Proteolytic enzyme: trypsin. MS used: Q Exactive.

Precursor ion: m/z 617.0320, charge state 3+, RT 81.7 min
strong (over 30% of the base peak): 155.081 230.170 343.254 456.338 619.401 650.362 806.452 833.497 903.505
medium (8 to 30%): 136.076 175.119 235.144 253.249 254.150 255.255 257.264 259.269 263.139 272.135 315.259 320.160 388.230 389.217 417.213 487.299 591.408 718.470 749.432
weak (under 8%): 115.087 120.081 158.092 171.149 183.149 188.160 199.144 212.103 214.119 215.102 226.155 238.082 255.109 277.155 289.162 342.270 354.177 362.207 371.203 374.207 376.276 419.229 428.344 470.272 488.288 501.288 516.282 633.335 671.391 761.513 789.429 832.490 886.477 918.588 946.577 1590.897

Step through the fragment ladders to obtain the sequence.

The neutral mass of the precursor (m/z 617.0320, 3+) is 1848.074 Da.

y ions: C-terminus first, starting mass water plus a proton (19.018):
y1 175.119: +156.101 = R
y2 289.162: +114.043 = N
y3 388.230: +99.068 = V
y4 487.299: +99.069 = V
y5 650.362: +163.063 = Y
y6 749.432: +99.070 = V
y7 806.452: +57.020 = G
y8 903.505: +97.053 = P
Difference between MH+ and the last y ion: 945.58 = a gap that this step does not resolve

The b series is read from the N-terminus and starts from a proton (1.007):
b1 343.254: +342.247 = L/I with the terminal +229.16
b2 456.338: +113.084 = L/I
b3 619.401: +163.063 = Y
b4 718.470: +99.069 = V
b5 833.497: +115.027 = D
b6 946.577: +113.080 = L/I

Result: [+229.1629]-ILYVDLPGVYVVNR, 1848.071 Da (calculated). These steps cannot tell L from I.

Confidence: near certain
Labelled peaks: Imm-Y at 136.076 | internal-PG at 155.081 | y1-NH3+ at 158.092 | internal-VV-CO at 171.149 | y1+ at 175.119 | internal-VV at 199.144 | internal-VN at 214.119 | internal-VD at 215.102 | cleaved tag at 230.170 | internal-YV-CO at 235.144 | internal-PGV at 254.150 | internal-YV at 263.139 | y2-NH3+ at 272.135 | internal-LY at 277.155 | y2+ at 289.162 | a1+ at 315.259 | internal-GVY at 320.160 | b1+ at 343.254 | internal-VYV at 362.207 | y3-NH3+ at 371.203 | y3+ at 388.230 | internal-PGVY at 417.213 | internal-GVYV at 419.229 | a2+ at 428.344 | b2+ at 456.338 | y4-NH3+ at 470.272 | y4+ at 487.299 | internal-PGVYV at 516.282 | a3+ at 591.408 | b3+ at 619.401 | y5-NH3+ at 633.335 | y5+ at 650.362 | b4+ at 718.470 | y6+ at 749.432 | y7-NH3+ at 789.429 | y7+ at 806.452 | b5+ at 833.497 | y8-NH3+ at 886.477 | y8+ at 903.505 | a6+ at 918.588 | b6+ at 946.577